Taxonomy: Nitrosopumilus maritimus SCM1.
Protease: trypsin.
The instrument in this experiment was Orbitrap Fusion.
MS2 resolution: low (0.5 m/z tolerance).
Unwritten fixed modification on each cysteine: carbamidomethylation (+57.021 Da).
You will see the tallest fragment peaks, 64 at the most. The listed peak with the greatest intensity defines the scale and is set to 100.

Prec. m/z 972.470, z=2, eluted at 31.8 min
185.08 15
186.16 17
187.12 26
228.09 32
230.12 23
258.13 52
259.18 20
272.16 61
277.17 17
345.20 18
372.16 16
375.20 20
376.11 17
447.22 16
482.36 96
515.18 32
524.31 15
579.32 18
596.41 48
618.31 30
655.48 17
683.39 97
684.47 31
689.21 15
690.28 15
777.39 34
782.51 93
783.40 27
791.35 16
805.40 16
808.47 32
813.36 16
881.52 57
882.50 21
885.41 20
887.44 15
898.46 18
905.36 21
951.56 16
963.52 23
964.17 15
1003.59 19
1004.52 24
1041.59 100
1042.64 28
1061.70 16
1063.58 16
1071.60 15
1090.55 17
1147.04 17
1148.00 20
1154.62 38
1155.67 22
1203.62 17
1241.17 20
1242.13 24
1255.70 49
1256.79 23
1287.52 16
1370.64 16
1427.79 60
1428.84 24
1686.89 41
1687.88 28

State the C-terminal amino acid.
Residue: arginine (R).

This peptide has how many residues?
The peptide has 18 residues.

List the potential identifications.
AWSGDGDTLCVVSNPLPR
Confidence: 99%

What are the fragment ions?
y9 1041.59, y6 683.39, y4 482.36, y7 782.51, y2 272.16, y13 1427.79, y8 881.52, b2 258.13, y11 1255.70, y5 596.41, y16 1686.89, y10 1154.62, y6+i 684.47, y9+i 1042.64, y16+i 1687.88, y7+i 783.40, y13+i 1428.84, p-18^2 963.52, a2 230.12, y11+i 1256.79, y10+i 1155.67, y8+i 882.50, b9-18 885.41, b3 345.20, y5-17 579.32, y12 1370.64, b10 1063.58, b7 689.21

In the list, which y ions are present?
y2, y4, y5, y6, y7, y8, y9, y10, y11, y12, y13 and y16.